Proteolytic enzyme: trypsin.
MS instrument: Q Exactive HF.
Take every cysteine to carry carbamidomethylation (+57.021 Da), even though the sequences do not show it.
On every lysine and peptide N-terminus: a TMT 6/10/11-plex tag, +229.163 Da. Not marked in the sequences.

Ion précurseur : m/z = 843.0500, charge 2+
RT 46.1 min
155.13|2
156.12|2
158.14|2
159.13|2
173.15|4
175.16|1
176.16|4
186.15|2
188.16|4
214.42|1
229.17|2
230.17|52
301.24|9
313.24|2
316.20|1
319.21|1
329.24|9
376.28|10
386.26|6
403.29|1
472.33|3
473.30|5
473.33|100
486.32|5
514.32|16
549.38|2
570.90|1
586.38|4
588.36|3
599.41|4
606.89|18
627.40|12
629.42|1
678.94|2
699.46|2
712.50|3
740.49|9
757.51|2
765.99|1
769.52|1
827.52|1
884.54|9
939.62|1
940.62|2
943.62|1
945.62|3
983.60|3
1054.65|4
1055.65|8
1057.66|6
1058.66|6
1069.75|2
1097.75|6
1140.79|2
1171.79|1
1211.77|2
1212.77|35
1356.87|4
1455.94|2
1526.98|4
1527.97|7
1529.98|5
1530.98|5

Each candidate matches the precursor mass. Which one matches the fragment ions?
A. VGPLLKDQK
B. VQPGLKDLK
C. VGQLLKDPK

C: VGQLLKDPK. Matched b and y ions stand at 5 for A, 4 for B and 16 for C.

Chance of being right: 99%
Fragment annotation: 376.28: y1 +K, 473.33: y2 +P, 588.36: y3 +D, 945.62: y4 +K, 1171.79: y6 +LL, 1356.87: y8 +GQ, 678.94: y8^2+, 329.24: b1 +V, 386.26: b2 +G, 514.32: b3 +Q, 627.40: b4 +L, 740.49: b5 +L, 1097.75: b6 +K, 549.38: b6^2+, 1212.77: b7 +D, 606.89: b7^2+, 301.24: a1, 486.32: a3, 599.41: a4, 712.50: a5, 1069.75: a6, 473.30: internal-KD, 586.38: internal-LKD, 699.46: internal-LLKD, 230.17: cleaved tag